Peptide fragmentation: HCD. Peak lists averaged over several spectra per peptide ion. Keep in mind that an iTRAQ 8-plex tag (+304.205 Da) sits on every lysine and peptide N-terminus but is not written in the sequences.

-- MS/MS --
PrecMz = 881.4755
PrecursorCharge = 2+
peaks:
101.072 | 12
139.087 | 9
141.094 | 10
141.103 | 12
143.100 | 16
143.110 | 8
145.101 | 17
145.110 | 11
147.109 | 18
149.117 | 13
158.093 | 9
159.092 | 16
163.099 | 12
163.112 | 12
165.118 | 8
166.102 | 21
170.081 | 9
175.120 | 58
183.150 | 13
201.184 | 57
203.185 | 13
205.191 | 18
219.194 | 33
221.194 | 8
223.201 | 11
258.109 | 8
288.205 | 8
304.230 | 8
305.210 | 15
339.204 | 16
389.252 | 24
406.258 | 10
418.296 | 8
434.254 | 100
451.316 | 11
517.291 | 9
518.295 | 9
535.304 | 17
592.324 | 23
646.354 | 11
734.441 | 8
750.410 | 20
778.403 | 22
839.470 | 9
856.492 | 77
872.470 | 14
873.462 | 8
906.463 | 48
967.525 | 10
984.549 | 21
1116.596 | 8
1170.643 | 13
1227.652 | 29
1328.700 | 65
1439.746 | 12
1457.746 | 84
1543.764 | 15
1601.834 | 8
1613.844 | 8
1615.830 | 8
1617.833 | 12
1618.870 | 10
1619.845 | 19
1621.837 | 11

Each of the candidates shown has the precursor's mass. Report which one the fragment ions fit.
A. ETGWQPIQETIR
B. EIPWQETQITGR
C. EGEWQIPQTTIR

Choose A, ETGWQPIQETIR.

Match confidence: near certain, 99%
Peaks accounted for: 101.072 (immonium Q); 158.093 (y1-NH3); 159.092 (immonium W); 175.120 (y1); 258.109 (int QE); 288.205 (y2); 305.210 (whole tag); 339.204 (int QPI); 389.252 (y3); 406.258 (a1); 434.254 (b1); 517.291 (b2-H2O); 518.295 (y4); 535.304 (b2); 592.324 (b3); 646.354 (y5); 750.410 (a4); 778.403 (b4); 839.470 (y7-NH3); 856.492 (y7); 872.470 (precursor-H2O++); 906.463 (b5); 967.525 (y8-NH3); 984.549 (y8); 1116.596 (b7); 1227.652 (y10); 1328.700 (y11)